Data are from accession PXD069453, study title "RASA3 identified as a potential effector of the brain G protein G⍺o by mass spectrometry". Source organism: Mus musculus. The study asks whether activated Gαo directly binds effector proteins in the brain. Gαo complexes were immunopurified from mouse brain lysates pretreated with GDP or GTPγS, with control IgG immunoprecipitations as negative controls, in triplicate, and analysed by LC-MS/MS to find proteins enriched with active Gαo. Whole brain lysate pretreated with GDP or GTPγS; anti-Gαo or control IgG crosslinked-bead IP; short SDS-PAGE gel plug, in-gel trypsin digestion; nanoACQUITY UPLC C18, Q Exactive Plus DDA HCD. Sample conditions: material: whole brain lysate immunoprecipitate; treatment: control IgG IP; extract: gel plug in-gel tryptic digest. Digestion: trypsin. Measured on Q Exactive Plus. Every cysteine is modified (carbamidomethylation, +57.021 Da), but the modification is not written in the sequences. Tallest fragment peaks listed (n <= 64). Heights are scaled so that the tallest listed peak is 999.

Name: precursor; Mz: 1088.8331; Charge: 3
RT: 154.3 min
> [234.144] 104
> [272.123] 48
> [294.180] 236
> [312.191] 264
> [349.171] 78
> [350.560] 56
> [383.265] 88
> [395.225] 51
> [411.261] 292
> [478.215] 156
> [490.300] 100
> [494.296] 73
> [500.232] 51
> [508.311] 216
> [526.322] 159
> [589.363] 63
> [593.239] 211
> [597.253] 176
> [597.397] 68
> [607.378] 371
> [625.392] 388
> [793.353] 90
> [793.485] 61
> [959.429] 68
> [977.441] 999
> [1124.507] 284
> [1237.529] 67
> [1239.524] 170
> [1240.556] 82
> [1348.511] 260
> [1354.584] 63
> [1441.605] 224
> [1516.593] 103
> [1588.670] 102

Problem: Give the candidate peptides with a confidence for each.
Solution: {"TLPTLVPAPPSAEDESAFSDDFPSSLDEDSK": "99%"}

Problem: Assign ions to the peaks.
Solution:
* 977.441 = y9
* 625.392 = b6
* 607.378 = b6-H2O
* 411.261 = int PTLV
* 1124.507 = y10
* 312.191 = b3
* 294.180 = b3-H2O
* 1441.605 = y13
* 508.311 = b5-H2O
* 593.239 = y5
* 597.253 = int PPSAED
* 1239.524 = y11
* 526.322 = b5
* 478.215 = y4
* 234.144 = y2
* 1588.670 = y14
* 793.353 = y7
* 349.171 = y3
* 597.397 = a6
* 959.429 = y9-H2O
* 1354.584 = y12
* 793.485 = b8
* 500.232 = int PSSLD
* 395.225 = b4-H2O
* 272.123 = int PSS

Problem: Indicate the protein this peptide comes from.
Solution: Ankyrin-2 (Ank2, Q8C8R3), residues 3261 to 3291.

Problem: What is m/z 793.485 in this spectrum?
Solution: The signal at m/z 793.485 corresponds to b8, namely the first 8 residues (TLPTLVPA), charge 1+.